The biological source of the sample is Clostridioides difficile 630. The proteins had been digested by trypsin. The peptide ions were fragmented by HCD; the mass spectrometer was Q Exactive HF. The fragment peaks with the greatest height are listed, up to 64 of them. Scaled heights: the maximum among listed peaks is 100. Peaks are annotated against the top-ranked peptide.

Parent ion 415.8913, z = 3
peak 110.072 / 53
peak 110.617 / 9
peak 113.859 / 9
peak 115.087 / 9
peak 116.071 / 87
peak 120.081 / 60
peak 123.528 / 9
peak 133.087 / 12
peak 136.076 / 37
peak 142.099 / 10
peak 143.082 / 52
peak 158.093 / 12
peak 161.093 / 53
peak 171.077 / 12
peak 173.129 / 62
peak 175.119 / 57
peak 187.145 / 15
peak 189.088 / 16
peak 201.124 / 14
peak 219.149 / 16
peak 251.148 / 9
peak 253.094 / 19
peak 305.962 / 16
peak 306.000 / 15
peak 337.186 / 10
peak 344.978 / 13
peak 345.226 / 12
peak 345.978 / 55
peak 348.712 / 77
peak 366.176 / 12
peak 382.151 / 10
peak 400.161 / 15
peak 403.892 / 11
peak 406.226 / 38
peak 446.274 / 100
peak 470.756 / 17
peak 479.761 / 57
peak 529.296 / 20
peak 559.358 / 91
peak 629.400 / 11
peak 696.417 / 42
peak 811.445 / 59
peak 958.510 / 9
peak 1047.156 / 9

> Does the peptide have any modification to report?
Yes, record deamidation on N5.

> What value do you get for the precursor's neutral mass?
With 1.00728 as the proton mass, (m/z − 1.00728) × 3 = 1244.652 Da.

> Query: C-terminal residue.
R = arginine.

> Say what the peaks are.
y1 +R at 175.119; y3 +GL at 345.226; y4 +T at 446.274; y5 +L at 559.358; y6 +H at 696.417; y6²⁺ at 348.712; y7 +N[Deamidated] at 811.445; y7²⁺ at 406.226; y8 +F at 958.510; y8²⁺ at 479.761; y9²⁺ +V at 529.296; b2 +ST at 189.088; y1-NH3 at 158.093; y8-H2O²⁺ at 470.756; b2-H2O at 171.077; a2 at 161.093; int(TV-CO) at 173.129; int(TV) at 201.124; int(N[Deamidated]H) at 253.094; int(N[Deamidated]HL) at 366.176; int(FN[Deamidated]H) at 400.161; Imm-H at 110.072; Imm-F at 120.081

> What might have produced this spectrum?
  STVFN[Deamidated]HLTGLR | 0.99

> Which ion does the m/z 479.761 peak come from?
The peak at m/z 479.761 is assigned to y8²⁺, which represents the last 8 residues (FNHLTGLR), charge 2+.

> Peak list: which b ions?
b2.

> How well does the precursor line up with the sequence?
The computed m/z is 415.8911; the error is therefore +0.6 ppm.